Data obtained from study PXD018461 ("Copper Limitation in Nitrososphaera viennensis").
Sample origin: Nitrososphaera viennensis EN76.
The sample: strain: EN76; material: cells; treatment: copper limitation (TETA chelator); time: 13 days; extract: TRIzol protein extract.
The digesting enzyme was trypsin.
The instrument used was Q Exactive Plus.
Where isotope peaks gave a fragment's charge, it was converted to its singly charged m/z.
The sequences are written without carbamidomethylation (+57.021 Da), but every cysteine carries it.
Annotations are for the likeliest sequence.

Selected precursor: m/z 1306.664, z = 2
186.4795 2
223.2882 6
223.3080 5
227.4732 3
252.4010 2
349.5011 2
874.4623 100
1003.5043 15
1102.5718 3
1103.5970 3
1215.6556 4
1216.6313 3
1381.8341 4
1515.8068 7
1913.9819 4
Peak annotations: 874.4623 y8, 1003.5043 y9 +E, 1102.5718 y10 +V, 1215.6556 y11 +L, 1913.9819 y17
Peptide candidates:
  AVVDGQEVDIANWLVEPPGLFMGR, probability 0.90
Modifications: none
Theoretical neutral mass: 2611.3105 Da
Share of listed intensity explained: 77%
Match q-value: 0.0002
Protein: DNA topoisomerase 1 (topoI, A0A060HQD6)
Position in protein: 149-172
Residues whose order the peaks leave open: A1-E7, V8-W13, P17-R24